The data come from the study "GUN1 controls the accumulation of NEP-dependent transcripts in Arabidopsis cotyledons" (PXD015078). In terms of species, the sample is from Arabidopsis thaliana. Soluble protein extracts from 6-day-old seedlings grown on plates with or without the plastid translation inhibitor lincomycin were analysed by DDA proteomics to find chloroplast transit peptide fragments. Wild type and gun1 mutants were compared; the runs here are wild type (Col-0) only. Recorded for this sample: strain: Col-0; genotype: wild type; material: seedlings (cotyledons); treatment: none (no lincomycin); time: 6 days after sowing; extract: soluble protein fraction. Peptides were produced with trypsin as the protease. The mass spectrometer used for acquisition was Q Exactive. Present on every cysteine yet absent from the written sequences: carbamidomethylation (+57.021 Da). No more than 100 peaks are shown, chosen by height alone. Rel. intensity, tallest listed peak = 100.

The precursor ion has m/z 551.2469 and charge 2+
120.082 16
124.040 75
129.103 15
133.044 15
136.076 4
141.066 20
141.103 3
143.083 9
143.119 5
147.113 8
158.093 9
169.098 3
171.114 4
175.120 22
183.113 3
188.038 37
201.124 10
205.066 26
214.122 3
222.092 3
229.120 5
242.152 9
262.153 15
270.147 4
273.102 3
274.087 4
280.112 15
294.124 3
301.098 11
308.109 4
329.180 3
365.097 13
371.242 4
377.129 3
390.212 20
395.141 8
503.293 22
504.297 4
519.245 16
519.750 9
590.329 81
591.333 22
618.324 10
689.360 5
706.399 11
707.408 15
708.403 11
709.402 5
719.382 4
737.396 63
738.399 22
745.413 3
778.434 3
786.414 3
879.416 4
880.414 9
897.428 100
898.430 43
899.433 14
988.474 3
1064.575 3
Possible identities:
1) GM(+15.99)CFSLQSR (99%)
Monoisotopic mass: 1100.4743 Da
Error: +4.5 ppm
Share of listed intensity explained: 71%
Bond coverage: 7 of 8
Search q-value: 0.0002
Observed mass: 1100.479 Da
Order taken from the database: G1-M2
Labelled peaks:
mz,ion
175.120,y1
262.153,y2
390.212,y3
503.293,y4
590.329,y5
737.396,y6
897.428,y7
205.066,b2
365.097,b3
158.093,y1-NH3
719.382,y6-H2O
879.416,y7-H2O
880.414,y7-NH3
141.066,b2-CH4SO
301.098,b3-CH4SO
519.245,parent-CH4SO++
183.113,internal SL-H2O
201.124,internal SL
242.152,internal LQ
280.112,internal CF-CO
308.109,internal CF
377.129,internal CFS-H2O
395.141,internal CFS
120.082,immonium F
133.044,immonium C(cam)
504.297,y4 isotope
519.750,parent-CH4SO++ isotope
591.333,y5 isotope
738.399,y6 isotope
898.430,y7 isotope
899.433,y7 2nd isotope